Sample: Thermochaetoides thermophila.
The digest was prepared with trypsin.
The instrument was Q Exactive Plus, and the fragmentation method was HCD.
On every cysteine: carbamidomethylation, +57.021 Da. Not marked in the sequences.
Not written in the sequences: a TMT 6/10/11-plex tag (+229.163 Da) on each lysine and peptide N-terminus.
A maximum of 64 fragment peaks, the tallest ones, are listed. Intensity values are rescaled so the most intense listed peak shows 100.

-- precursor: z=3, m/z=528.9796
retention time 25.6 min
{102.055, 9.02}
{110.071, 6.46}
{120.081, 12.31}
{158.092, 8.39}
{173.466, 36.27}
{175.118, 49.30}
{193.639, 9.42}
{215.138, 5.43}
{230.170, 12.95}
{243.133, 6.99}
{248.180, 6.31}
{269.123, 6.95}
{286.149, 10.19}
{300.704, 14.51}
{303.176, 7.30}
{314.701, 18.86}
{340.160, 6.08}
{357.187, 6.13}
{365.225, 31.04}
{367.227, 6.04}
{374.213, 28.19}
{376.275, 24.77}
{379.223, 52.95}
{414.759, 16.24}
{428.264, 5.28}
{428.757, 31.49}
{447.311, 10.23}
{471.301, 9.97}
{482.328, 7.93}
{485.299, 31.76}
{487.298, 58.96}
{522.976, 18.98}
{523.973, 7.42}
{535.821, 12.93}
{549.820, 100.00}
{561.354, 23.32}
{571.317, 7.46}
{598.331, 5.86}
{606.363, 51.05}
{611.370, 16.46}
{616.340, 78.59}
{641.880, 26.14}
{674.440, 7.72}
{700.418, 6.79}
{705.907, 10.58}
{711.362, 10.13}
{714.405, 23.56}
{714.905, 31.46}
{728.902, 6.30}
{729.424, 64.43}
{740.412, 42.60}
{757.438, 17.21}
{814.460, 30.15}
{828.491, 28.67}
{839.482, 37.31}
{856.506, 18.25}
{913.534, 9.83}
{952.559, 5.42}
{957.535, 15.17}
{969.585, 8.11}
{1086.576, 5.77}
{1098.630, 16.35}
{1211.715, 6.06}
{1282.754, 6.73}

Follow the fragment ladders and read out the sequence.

At charge 3+, a precursor m/z of 528.9796 gives a neutral mass of 1583.917 Da.

Take water plus a proton (19.018) as the start and read the y series from the C-terminus:
y1 175.118: +156.100 = R
y2 303.176: +128.058 = Q
y3 374.213: +71.037 = A
y4 487.298: +113.085 = L/I
y5 616.340: +129.042 = E
y6 729.424: +113.084 = L/I
y7 828.491: +99.067 = V
y8 957.535: +129.044 = E
y9 1086.576: +129.041 = E
End of the y ladder to MH+: 498.35 = a gap, perhaps L/I + R, after taking off the terminal +229.16

For the b series, read from the N-terminus and start from a proton (1.007):
b? 757.438: +756.431 = an unresolved gap
b? 856.506: +99.068 = V
b? 969.585: +113.079 = L/I
b? 1098.630: +129.045 = E
b? 1211.715: +113.085 = L/I
b? 1282.754: +71.039 = A
The whole peptide (MH+ - H2O) lies 284.16 above the last b ion, matching a gap, perhaps Q + R

Combined: <498.35>EEVLELAQR. These steps give only the mass of each gap. Leu and Ile weigh the same, so both are written L.

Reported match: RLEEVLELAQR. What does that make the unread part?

Gap 498.35 -> [TMT6plex]-RL (498.348)
Peptide mass: 1583.920 Da (calculated).

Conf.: confident, 99%
Fragment matches: 175.118 = y1; 303.176 = y2; 374.213 = y3; 487.298 = y4; 616.340 = y5; 729.424 = y6; 828.491 = y7; 957.535 = y8; 1086.576 = y9; 193.639 = b1^2; 314.701 = b3^2; 757.438 = b4; 379.223 = b4^2; 856.506 = b5; 428.757 = b5^2; 969.585 = b6; 485.299 = b6^2; 1098.630 = b7; 549.820 = b7^2; 1211.715 = b8; 606.363 = b8^2; 1282.754 = b9; 641.880 = b9^2; 705.907 = b10^2; 158.092 = y1-NH3; 286.149 = y2-NH3; 357.187 = y3-NH3; 598.331 = y5-H2O; 482.328 = b2-NH3; 611.370 = b3-NH3; 740.412 = b4-NH3; 839.482 = b5-NH3; 952.559 = b6-NH3; 522.976 = prec-H2O^3; 215.138 = int LE-CO; 243.133 = int LE; 102.055 = imm(E); 230.170 = tag ion
Likely also present: NVSLGNVLNAK/3 at m/z 529.66, with 376.275 = y1; 447.311 = y2; 561.354 = y3; 674.440 = y4; 700.418 = b5; 814.460 = b6; 913.534 = b7